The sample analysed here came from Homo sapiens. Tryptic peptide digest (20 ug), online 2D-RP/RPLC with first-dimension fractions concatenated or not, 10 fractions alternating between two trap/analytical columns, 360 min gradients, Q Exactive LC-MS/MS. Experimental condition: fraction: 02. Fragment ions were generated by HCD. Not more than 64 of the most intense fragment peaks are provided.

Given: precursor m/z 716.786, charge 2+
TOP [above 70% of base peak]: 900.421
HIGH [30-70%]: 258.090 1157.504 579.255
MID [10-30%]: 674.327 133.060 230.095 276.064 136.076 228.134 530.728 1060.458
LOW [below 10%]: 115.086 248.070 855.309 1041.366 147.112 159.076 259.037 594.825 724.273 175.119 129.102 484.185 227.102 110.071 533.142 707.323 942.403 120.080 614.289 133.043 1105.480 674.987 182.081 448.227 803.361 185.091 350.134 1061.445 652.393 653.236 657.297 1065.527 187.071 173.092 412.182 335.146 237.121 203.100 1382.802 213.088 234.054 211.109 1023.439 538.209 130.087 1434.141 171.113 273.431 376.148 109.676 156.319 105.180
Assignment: DC(+57.02)PC(+57.02)PEPELC(+57.02)R (near certain, 99%)
Formula: C56H89N17O21S3 | Calculated monoisotopic mass: 1431.5581 Da | From protein: Di-N-acetylchitobiase (CTBS, Q01459) | Residues: 40-50 | Taxon: Homo sapiens | Order not shown by the fragments: D1-C2, P7-E8
Annotated peaks: 900.421 -> y7; 258.090 -> int(C(+57.02)P); 1157.504 -> y9; 579.255 -> y9^2; 674.327 -> y5; 230.095 -> int(C(+57.02)P-CO); 276.064 -> b2; 530.728 -> y8^2; 1060.458 -> y8; 248.070 -> a2; 175.119 -> y1; 484.185 -> int(PC(+57.02)PE); 227.102 -> int(PE); 533.142 -> b4; 133.043 -> imm(C(cam)); 448.227 -> y3; 803.361 -> y6; 657.297 -> y5-NH3; 335.146 -> y2